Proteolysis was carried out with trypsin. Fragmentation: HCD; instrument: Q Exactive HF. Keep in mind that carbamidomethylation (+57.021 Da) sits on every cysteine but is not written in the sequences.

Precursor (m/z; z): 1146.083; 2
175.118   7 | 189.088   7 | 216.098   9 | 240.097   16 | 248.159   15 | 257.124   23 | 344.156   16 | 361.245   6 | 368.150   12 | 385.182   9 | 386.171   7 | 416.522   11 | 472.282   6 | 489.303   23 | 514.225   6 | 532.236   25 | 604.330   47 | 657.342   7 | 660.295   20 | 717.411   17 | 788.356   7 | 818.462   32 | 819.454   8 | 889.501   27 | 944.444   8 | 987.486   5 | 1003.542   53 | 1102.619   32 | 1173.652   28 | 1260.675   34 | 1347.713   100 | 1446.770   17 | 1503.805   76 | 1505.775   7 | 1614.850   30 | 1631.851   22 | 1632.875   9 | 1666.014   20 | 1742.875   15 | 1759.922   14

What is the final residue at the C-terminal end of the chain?
Residue: lysine (K).

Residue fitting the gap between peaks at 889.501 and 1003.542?
Gap 114.041: asparagine (N), residue mass 114.043.

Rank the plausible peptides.
#1 STSQQQQGVSSAVNATIDQLTK [0.99]

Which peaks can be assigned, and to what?
248.159 -> y(2), 361.245 -> y(3), 489.303 -> y(4), 604.330 -> y(5), 717.411 -> y(6), 818.462 -> y(7), 889.501 -> y(8), 1003.542 -> y(9), 1102.619 -> y(10), 1173.652 -> y(11), 1260.675 -> y(12), 1347.713 -> y(13), 1446.770 -> y(14), 1503.805 -> y(15), 1631.851 -> y(16), 1759.922 -> y(17), 189.088 -> b(2), 532.236 -> b(5), 660.295 -> b(6), 788.356 -> b(7), 944.444 -> b(9), 472.282 -> y(4)-NH3, 1614.850 -> y(16)-NH3, 386.171 -> b(4)-H2O, 514.225 -> b(5)-H2O, 216.098 -> int(SQ), 257.124 -> int(QQ), 344.156 -> int(SQQ), 385.182 -> int(QQQ)

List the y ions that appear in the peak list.
y2, y3, y4, y5, y6, y7, y8, y9, y10, y11, y12, y13, y14, y15, y16 and y17.

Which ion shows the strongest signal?
Assignment for m/z 1347.713: y(13), i.e. the last 13 residues (SSAVNATIDQLTK), charge 1+.

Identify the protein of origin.
Protein lingerer (lig, Q86S05), residues 672 to 693.